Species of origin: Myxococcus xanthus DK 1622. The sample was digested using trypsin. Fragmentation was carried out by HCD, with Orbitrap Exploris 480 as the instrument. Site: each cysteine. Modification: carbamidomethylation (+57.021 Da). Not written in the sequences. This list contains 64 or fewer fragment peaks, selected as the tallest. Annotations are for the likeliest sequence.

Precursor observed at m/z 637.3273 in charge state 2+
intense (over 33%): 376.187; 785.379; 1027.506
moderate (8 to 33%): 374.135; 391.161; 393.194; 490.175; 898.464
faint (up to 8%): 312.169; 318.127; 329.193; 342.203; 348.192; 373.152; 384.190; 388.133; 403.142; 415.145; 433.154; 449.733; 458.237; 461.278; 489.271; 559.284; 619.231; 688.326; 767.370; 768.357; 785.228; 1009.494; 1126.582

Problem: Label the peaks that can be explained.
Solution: y3 +GPR 329.193, y4 +E 458.237, y5 +T 559.284, y6 +E 688.326, y7 +P 785.379, y7^2 393.194, y8 +L 898.464, y8^2 449.733, y9 +E 1027.506, y10 +V 1126.582, b3 +FVE 376.187, b4 +L 489.271, y3-17 312.169, y7-18 767.370, y7-17 768.357, y7-18^2 384.190, y9-18 1009.494, a3 348.192, a4 461.278, internal VEL 342.203

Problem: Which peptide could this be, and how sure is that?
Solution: FVELPETEGPR, firm, 99%

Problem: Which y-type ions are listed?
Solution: y3, y4, y5, y6, y7, y8, y9 and y10.